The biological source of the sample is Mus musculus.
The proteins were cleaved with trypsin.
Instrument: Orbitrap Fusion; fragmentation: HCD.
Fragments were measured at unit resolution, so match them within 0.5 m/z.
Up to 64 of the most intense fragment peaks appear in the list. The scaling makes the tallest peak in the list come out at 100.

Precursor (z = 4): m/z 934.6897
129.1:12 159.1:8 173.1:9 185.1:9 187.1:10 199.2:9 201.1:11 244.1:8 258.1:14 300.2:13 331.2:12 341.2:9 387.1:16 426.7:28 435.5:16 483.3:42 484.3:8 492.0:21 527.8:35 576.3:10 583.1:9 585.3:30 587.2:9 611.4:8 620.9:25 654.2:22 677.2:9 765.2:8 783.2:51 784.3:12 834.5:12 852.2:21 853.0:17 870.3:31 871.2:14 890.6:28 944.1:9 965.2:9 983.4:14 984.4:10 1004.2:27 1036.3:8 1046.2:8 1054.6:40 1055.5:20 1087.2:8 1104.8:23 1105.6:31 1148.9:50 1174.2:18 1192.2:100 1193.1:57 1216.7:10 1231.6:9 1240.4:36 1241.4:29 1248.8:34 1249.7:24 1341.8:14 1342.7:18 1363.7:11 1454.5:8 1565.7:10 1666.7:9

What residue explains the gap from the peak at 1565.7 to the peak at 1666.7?
Subtraction gives 101.0, which matches the residue mass of threonine (T) (101.0).

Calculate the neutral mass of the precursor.
3734.730 Da, calculated as (m/z − 1.00728) × 4.

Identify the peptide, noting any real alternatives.
HSDNEAESLADALSSTTNILTSDLFEEEKQESPK [high]

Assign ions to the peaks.
y2	244.1
y3	331.2
y11	1363.7
y13	1565.7
y14	1666.7
y15++	890.6
y17++	1004.2
y18++	1054.6
y20++	1148.9
y21++	1192.2
y22++	1248.8
y24++	1341.8
b5	583.1
b6	654.2
b7	783.2
b8	870.3
b9	983.4
b10++	527.8
b11++	585.3
b12	1240.4
b12++	620.9
b13++	677.2
y1-H2O	129.1
b7-H2O	765.2
b8-H2O	852.2
b10-H2O	1036.3
b7 isotope	784.3
b8 isotope	871.2
b9 isotope	984.4
b12 isotope	1241.4

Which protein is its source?
PHD finger protein 3 (Phf3, B2RQG2), residues 1126 to 1159.